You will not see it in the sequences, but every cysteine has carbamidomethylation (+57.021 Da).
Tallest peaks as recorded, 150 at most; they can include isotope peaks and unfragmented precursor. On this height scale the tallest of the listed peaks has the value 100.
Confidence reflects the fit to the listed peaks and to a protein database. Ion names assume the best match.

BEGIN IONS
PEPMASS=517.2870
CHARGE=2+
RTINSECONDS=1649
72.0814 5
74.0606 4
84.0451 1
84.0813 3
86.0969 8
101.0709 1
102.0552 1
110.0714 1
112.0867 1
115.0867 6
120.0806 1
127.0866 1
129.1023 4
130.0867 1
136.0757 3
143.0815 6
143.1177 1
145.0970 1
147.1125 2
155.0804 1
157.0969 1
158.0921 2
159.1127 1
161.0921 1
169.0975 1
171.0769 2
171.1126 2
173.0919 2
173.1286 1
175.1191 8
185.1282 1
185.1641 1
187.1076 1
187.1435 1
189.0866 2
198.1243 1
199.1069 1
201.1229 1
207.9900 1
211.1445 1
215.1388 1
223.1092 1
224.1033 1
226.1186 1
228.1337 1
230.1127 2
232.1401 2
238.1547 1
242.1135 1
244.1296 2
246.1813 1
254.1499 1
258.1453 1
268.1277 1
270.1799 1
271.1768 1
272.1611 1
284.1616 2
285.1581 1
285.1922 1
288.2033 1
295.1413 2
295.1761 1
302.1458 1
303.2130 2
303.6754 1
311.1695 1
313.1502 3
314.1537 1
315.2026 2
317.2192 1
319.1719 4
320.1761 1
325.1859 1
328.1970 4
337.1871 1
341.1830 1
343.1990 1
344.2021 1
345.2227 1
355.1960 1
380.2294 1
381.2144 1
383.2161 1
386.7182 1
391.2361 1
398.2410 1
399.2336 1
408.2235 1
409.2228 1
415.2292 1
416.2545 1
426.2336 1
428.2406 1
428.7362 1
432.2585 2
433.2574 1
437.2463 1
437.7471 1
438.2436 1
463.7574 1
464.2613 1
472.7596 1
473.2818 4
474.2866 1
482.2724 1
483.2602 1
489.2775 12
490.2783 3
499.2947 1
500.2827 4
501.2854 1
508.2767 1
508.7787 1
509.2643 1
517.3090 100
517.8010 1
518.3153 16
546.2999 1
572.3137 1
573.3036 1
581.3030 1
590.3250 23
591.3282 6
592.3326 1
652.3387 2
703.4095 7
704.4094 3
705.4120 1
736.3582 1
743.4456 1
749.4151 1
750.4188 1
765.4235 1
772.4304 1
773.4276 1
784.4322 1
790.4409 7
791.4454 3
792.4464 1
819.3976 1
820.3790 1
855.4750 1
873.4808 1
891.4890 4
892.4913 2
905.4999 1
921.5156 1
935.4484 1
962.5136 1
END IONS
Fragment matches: y1+ 175.1191, y2+ 232.1401, y3+ 319.1719, y4+ 432.2585, y5+ 489.2775, y6+ 590.3250, y7+ 703.4095, y8+ 790.4409, y9+ 891.4890, b2+ 143.0815, b3+ 244.1296, y1-NH3+ 158.0921, y3-NH3+ 302.1458, y4-NH3+ 415.2292, y6-H2O+ 572.3137, y6-NH3+ 573.3036, y7-H2O++ 343.1990, y8-H2O+ 772.4304, y8-H2O++ 386.7182, y9-H2O+ 873.4808, y9-H2O++ 437.2463, y10-H2O++ 472.7596, b3-H2O+ 226.1186, b4-H2O+ 313.1502, b5-H2O+ 426.2336, a2+ 115.0867, prec-H2O++ 508.2767, AT-CO internal 145.0970, AT-H2O internal 155.0804, TS-CO internal 161.0921, TS-H2O internal 171.0769, AT internal 173.0919, SL-CO internal 173.1286, LT-CO internal 187.1435, TS internal 189.0866, SL internal 201.1229, LT internal 215.1388, LTG-H2O internal 254.1499, GIS internal 258.1453, LTG internal 272.1611, imm. T 74.0606, imm. L/I 86.0969, imm. R-NH3 112.0867, b4-H2O+ M+1 314.1537, y3+ M+1 320.1761, y4+ M+1 433.2574, y9-H2O++ M+1 437.7471, y5+ M+1 490.2783, prec-H2O++ M+1 508.7787, y6+ M+1 591.3282, y6+ M+2 592.3326, y7+ M+1 704.4094, y7+ M+2 705.4120, y8-H2O+ M+1 773.4276, y8+ M+1 791.4454, y8+ M+2 792.4464, y9+ M+1 892.4913
Candidate: AATSLTGISGR 99%
Modifications: none
Elemental formula: C42H76N14O16
Theoretical neutral mass: 1032.5564 Da
Matched intensity: 43%
Bonds covered: 9 of 10
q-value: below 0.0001
From protein: Modulator of DNA gyrase family protein (DM43_2557, A0AA89CJ87)
Protein positions: 119-129
Measured neutral mass: 1032.559 Da
Stretches of unproven order: none
Probable second peptide in the scan: IGVIAYDKR/2 at m/z 517.80, with b2+ 171.1126, b3+ 270.1799, y2+ 303.2130, y4+ 581.3030, y5+ 652.3387, y6+ 765.4235, y8+ 921.5156

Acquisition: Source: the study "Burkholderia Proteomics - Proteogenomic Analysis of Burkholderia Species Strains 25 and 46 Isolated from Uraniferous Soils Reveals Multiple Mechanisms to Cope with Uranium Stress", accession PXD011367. Sample: Burkholderia sp. H5.7(2011). Sample conditions: strain: SRS-46; genome: SAMN08567954; material: cells; treatment: uranyl nitrate; dose: 1000 µM uranium; time: 1 day; medium: 4 M medium with 0.04% yeast extract. Proteins were subjected to digestion with trypsin. The instrument in this experiment was Q Exactive.